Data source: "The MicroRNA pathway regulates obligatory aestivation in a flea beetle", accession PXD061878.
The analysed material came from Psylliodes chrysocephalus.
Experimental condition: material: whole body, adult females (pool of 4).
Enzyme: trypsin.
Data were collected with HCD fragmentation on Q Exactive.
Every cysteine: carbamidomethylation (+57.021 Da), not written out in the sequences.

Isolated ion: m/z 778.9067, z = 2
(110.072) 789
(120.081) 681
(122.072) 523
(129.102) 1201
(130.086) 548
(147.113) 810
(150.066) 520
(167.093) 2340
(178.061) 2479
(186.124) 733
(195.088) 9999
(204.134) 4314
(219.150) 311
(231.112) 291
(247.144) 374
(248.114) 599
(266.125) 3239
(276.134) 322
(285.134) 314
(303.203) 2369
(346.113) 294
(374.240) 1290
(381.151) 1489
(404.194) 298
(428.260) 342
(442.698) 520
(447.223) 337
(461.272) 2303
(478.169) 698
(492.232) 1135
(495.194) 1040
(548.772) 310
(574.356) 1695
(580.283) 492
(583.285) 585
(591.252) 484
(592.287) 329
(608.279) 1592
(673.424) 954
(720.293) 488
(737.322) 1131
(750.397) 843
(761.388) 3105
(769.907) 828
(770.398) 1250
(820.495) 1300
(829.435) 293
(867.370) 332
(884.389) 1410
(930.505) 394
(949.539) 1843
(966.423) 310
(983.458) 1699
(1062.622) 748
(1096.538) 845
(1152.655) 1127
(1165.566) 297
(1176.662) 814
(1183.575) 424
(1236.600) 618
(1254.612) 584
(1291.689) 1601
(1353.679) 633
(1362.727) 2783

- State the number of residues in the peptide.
  15 residues long.

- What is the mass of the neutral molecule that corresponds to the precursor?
  Subtract 1.00728 from the m/z and multiply the result by 2: 1555.799 Da.

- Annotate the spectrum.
  147.113: y1
204.134: y2
303.203: y3
374.240: y4
461.272: y5
574.356: y6
673.424: y7
820.495: y8
949.539: y9
1062.622: y10
1176.662: y11
1291.689: y12
1362.727: y13
750.397: y14²⁺
195.088: b2
266.125: b3
381.151: b4
495.194: b5
608.279: b6
737.322: b7
884.389: b8
442.698: b8²⁺
983.458: b9
492.232: b9²⁺
1096.538: b10
548.772: b10²⁺
1183.575: b11
592.287: b11²⁺
1254.612: b12
1353.679: b13
129.102: y1-H2O
130.086: y1-NH3
186.124: y2-H2O
248.114: b3-H2O
478.169: b5-NH3
591.252: b6-NH3
720.293: b7-NH3
867.370: b8-NH3
966.423: b9-NH3
1165.566: b11-H2O
583.285: b11-H2O²⁺
1236.600: b12-H2O
167.093: a2
580.283: a6
769.907: prec-H2O²⁺
770.398: prec-NH3²⁺
219.150: internal FV-CO
247.144: internal FV
110.072: immonium H
120.081: immonium F

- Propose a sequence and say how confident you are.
  GHADNLEFVLSAVGK
P(correct): 99%

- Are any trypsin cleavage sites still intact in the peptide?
  Zero missed sites.

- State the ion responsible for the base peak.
  At m/z 195.088: b2, corresponding to the first 2 residues (GH), charge 1+.

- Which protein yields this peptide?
  Fatty acid synthase (PSYICH_LOCUS15116, A0A9P0DBQ1), residues 802 to 816.